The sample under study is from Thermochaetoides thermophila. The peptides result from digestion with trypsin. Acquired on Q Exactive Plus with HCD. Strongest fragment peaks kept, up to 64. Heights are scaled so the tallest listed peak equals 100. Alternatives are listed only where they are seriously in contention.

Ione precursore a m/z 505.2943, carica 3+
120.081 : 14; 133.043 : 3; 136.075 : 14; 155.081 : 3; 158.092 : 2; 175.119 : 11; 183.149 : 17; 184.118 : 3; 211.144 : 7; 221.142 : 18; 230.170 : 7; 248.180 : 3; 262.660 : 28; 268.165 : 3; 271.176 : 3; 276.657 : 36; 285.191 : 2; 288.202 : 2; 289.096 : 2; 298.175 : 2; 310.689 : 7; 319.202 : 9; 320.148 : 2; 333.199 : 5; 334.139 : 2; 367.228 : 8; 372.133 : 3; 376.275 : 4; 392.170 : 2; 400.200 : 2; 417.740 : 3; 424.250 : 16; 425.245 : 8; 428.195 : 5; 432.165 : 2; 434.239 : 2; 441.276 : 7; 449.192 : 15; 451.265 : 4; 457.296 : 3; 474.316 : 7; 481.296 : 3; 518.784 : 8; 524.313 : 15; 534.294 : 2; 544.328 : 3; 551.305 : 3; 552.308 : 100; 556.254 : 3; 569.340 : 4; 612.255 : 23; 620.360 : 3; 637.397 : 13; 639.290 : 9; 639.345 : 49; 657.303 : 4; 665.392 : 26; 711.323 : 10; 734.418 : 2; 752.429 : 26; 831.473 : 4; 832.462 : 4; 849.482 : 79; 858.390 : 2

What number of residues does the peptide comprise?
The peptide is 11 residues long.

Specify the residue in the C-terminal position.
That is arginine (R).

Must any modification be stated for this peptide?
Yes. To be listed: a TMT 6/10/11-plex tag on the N-terminus.

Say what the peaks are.
m/z 136.075: immonium Y
m/z 158.092: y1-NH3
m/z 175.119: y1
m/z 183.149: IP-CO internal
m/z 184.118: b1++
m/z 211.144: IP internal
m/z 230.170: tag ion
m/z 271.176: y2-NH3
m/z 276.657: b3++
m/z 288.202: y2
m/z 298.175: PLS internal
m/z 333.199: b4++
m/z 367.228: b1
m/z 424.250: b2
m/z 425.245: y7++
m/z 434.239: y3-NH3
m/z 451.265: y3
m/z 524.313: a3
m/z 534.294: b3-H2O
m/z 552.308: b3
m/z 637.397: a4
m/z 639.345: y5
m/z 665.392: b4
m/z 734.418: y6-H2O
m/z 752.429: y6
m/z 831.473: y7-H2O
m/z 832.462: y7-NH3
m/z 849.482: y7

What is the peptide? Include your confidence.
[TMT6plex]-HGQIPLSTYLR [fairly confident] / [TMT6plex]-HGQIPLTSYLR [doubtful]
Two adjacent residues could be the other way round.